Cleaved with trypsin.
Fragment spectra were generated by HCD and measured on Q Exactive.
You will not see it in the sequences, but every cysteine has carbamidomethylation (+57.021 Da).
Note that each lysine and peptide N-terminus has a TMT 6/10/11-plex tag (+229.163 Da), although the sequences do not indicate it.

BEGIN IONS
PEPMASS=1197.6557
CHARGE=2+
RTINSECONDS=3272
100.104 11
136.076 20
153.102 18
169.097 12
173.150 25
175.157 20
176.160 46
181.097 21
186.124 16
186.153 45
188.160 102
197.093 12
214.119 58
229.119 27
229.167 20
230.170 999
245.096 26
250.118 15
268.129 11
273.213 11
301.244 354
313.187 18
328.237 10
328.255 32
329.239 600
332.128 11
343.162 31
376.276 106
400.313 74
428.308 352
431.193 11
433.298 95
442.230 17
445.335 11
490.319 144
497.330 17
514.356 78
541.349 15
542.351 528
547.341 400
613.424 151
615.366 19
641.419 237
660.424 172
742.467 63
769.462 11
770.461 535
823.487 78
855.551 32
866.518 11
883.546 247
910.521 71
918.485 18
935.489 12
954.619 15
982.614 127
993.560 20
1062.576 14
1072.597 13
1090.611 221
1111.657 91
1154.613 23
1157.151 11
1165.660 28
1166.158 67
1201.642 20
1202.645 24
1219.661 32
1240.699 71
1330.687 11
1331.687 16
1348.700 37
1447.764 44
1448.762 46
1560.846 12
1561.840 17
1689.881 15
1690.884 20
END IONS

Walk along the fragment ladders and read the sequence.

The 2+ precursor ion, m/z 1197.6557, has neutral mass 2393.297 Da.

y series from the C-terminal end, starting value H2O + H+ (19.018):
y1 376.276: +357.258 = K(+229.16)
y2 433.298: +57.022 = G
y3 490.319: +57.021 = G
y4 547.341: +57.022 = G
y5 660.424: +113.083 = L/I
y6 823.487: +163.063 = Y
y7 910.521: +87.034 = S
y9 1154.613: +244.092 = maybe M(+15.99) + P; order not shown
Spacing between the final y ion and MH+: 1239.69 = a gap, left open

The b-ion series, read from the N-terminus, with a start of 1.007 (one proton):
b1 329.239: +328.232 = V with the terminal +229.16
b2 428.308: +99.069 = V
b3 542.351: +114.043 = N
b4 641.419: +99.068 = V
b5 770.461: +129.042 = E
b6 883.546: +113.085 = L/I
b7 982.614: +99.068 = V
b8 1111.657: +129.043 = E
b9 1240.699: +129.042 = E

From these steps alone: VVNVELVEE(244.092 Da)SYLGGGK. Mass does not tell L from I, so L stands for either.

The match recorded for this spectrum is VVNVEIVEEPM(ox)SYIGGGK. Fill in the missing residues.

Gap 244.092 -> PM(ox) (244.088)
The peptide's calculated mass is 2393.292 Da.

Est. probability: 99%
Fragment ions:
| m/z | ion |
|---|---|
| 376.276 | y1 +K |
| 433.298 | y2 +G |
| 490.319 | y3 +G |
| 547.341 | y4 +G |
| 660.424 | y5 +I |
| 823.487 | y6 +Y |
| 910.521 | y7 +S |
| 1154.613 | y9 +PM(ox) |
| 329.239 | b1 +V |
| 428.308 | b2 +V |
| 542.351 | b3 +N |
| 641.419 | b4 +V |
| 770.461 | b5 +E |
| 883.546 | b6 +I |
| 982.614 | b7 +V |
| 1111.657 | b8 +E |
| 1240.699 | b9 +E |
| 993.560 | y8-CH4SO |
| 1090.611 | y9-CH4SO |
| 1348.700 | y11-CH4SO |
| 1447.764 | y12-CH4SO |
| 1560.846 | y13-CH4SO |
| 1689.881 | y14-CH4SO |
| 866.518 | b6-NH3 |
| 301.244 | a1 |
| 400.313 | a2 |
| 514.356 | a3 |
| 613.424 | a4 |
| 742.467 | a5 |
| 855.551 | a6 |
| 954.619 | a7 |
| 1165.660 | prec-CH4SO 2+ |
| 186.124 | int. VN-CO |
| 214.119 | int. VN |
| 229.119 | int. VE |
| 245.096 | int. PM(ox) |
| 313.187 | int. VNV |
| 332.128 | int. PM(ox)S |
| 343.162 | int. NVE |
| 442.230 | int. VNVE |
| 136.076 | Y immonium |
| 230.170 | intact tag |
| 1166.158 | prec-CH4SO 2+ isotope |
| 1448.762 | y12-CH4SO isotope |
| 1561.840 | y13-CH4SO isotope |
| 1690.884 | y14-CH4SO isotope |